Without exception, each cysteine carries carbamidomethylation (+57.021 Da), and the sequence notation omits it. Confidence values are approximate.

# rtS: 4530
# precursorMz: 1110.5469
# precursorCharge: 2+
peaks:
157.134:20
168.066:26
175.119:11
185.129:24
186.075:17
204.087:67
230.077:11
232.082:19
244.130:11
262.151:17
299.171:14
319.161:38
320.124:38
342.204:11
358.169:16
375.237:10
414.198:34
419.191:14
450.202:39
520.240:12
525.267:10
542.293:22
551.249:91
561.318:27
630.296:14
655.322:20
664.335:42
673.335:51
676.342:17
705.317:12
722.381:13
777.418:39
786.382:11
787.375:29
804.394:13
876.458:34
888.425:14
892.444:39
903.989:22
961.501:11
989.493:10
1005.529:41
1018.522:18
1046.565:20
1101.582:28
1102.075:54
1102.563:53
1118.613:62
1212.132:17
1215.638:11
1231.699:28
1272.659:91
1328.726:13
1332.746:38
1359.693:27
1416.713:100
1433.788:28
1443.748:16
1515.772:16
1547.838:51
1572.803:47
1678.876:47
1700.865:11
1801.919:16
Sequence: GDFVTQGVGSPEGISIDWISR (0.99)
Molecular formula: C98H150N26O33
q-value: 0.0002
Protein: Nidogen (PSYICH_LOCUS5710, A0A9P0GBN4)
Precursor neutral mass: 2219.079 Da
Residues the ladder does not order: G1-F3, P11-E12, G13-I14, S15-I16
Peak annotations: 175.12 = y1, 244.13 = int VGS, 262.15 = y2, 320.12 = b3, 375.24 = y3, 419.19 = b4, 520.24 = b5, 561.32 = y4, 676.34 = y5, 705.32 = b7, 786.38 = b8-H2O, 804.39 = b8, 876.46 = y7, 1046.57 = y9, 1272.66 = y11, 1359.69 = y12, 1416.71 = y13, 1515.77 = y14, 1572.80 = y15, 1700.87 = y16, 1801.92 = y17

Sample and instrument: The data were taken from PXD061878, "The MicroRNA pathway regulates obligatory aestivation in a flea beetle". Sample origin: Psylliodes chrysocephalus. Recorded for this sample: material: whole body, adult females (pool of 4). The digesting enzyme was trypsin. The peptide ions were fragmented by HCD; the mass spectrometer was Q Exactive.